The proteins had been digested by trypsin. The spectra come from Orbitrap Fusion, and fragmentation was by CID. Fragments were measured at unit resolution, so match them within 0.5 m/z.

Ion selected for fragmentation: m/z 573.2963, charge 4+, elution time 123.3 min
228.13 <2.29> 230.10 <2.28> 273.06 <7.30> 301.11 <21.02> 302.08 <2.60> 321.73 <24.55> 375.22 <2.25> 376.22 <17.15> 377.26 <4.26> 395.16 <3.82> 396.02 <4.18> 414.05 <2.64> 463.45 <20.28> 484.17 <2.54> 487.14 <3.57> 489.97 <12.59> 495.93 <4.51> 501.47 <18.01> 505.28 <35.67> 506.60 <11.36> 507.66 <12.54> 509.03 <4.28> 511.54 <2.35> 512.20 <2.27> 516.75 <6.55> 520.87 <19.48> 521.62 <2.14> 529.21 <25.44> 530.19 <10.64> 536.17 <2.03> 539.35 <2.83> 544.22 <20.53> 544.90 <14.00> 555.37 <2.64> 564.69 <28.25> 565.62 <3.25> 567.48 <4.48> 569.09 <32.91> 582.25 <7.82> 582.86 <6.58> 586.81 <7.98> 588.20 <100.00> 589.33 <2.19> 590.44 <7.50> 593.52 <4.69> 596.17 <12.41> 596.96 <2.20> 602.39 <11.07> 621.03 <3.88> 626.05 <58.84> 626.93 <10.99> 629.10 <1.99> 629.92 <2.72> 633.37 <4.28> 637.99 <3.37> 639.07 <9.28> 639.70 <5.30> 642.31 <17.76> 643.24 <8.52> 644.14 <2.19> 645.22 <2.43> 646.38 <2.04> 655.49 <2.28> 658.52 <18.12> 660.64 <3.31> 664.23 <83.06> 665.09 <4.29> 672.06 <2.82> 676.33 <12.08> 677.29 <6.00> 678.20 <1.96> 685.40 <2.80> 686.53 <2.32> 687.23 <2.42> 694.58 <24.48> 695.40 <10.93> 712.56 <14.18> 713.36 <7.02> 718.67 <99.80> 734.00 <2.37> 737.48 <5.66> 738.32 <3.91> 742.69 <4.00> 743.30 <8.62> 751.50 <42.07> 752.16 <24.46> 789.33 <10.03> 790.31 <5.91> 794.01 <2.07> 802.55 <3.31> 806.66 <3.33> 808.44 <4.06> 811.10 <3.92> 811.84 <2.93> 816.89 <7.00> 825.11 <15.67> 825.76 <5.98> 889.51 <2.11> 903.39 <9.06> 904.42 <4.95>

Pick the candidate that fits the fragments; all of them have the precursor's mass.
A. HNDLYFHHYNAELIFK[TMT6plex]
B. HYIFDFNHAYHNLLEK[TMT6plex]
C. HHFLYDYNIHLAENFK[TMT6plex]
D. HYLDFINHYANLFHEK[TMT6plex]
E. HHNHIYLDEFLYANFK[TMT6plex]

D, HYLDFINHYANLFHEK[TMT6plex]. Series b and y, matched ions: 10 for A, 15 for B, 7 for C, 28 for D and 5 for E.

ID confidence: near certain
Explained peaks: 588.20 (y12(3+)), 718.67 (y15(3+)), 664.23 (y14(3+)), 626.05 (y8(2+)), 751.50 (y10(2+) or b12(2+)), 505.28 (y2), 569.09 (prec-H2O(4+)), 529.21 (b4), 321.73 (y3(2+)), 694.58 (y9(2+)), 301.11 (b2), 520.87 (b8(2+)), 501.47 (y10(3+) or b12(3+)), 642.31 (y3), 376.22 (y1), 825.11 (b13(2+)), 676.33 (b5), 602.39 (b9(2+)), 530.19 (b4 13C), 789.33 (b6 or y4), 903.39 (b7), 643.24 (y3 13C), 273.06 (a2), 677.29 (b5 13C), 904.42 (b7 13C), 377.26 (y1 13C)